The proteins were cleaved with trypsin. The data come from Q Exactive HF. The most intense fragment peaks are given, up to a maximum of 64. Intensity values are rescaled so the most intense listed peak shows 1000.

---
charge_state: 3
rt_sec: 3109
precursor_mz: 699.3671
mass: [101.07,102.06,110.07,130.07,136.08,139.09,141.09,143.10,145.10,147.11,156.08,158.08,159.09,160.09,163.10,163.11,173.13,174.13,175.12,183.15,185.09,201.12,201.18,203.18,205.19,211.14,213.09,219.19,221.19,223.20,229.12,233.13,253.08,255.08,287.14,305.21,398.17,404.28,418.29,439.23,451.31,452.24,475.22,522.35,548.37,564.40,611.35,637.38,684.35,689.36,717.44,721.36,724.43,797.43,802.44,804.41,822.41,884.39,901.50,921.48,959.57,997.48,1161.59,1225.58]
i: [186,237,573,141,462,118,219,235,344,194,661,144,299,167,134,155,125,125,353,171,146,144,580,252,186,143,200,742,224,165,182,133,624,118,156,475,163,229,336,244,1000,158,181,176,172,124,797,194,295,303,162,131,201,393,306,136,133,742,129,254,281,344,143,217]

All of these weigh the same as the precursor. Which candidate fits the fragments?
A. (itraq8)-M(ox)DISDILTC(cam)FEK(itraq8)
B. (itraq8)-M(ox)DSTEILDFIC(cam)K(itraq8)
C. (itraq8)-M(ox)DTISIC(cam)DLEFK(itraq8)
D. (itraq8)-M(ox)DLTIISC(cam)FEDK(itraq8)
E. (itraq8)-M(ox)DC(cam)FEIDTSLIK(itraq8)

(itraq8)-M(ox)DSTEILDFIC(cam)K(itraq8), listed as B.

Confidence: firm
What each peak is:
102.06 → E immonium
451.31 → y1
452.24 → b1
611.35 → y2
724.43 → y3
884.39 → b5
997.48 → b6
1161.59 → b8-CH4SO
1225.58 → b8